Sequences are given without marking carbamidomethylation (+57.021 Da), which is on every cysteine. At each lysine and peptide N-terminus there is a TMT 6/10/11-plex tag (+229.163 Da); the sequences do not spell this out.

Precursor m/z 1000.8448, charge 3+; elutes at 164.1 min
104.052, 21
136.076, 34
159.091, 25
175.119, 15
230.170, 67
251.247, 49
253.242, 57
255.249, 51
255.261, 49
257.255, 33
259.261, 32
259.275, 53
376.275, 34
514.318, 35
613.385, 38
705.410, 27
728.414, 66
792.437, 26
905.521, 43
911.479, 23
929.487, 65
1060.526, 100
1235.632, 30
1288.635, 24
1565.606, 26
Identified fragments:
104.052: Imm-M
136.076: Imm-Y
159.091: Imm-W
230.170: tag ion
376.275: y1+
514.318: b3+
613.385: b4+
705.410: y4+
728.414: b5+
792.437: y5+
905.521: y6+
911.479: b7-H2O+
929.487: b7+
1060.526: b8+
1288.635: b10+
Leading candidate: GQVVDNSMVEGSAYVGSWLSNSQK 90%
Modified residues: only the fixed ones
Monoisotopic mass: 2999.5064 Da
Backbone bonds with an ion: 10 of 23
Precursor neutral mass: 2999.513 Da
Order taken from the database: G1-V3, N6-S7, V9-E10, G11-W18, N21-Q23

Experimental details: The sample originates from Mytilus galloprovincialis. Experimental condition: material: oocytes; multiplexed conditions: seawater control, DMSO 1.5 M, ethylene glycol 1.5 M, each cryoprotectant with flash freezing or monitored slow freezing; fraction: 6. The proteins had been digested by trypsin. Acquired on LTQ Orbitrap Elite.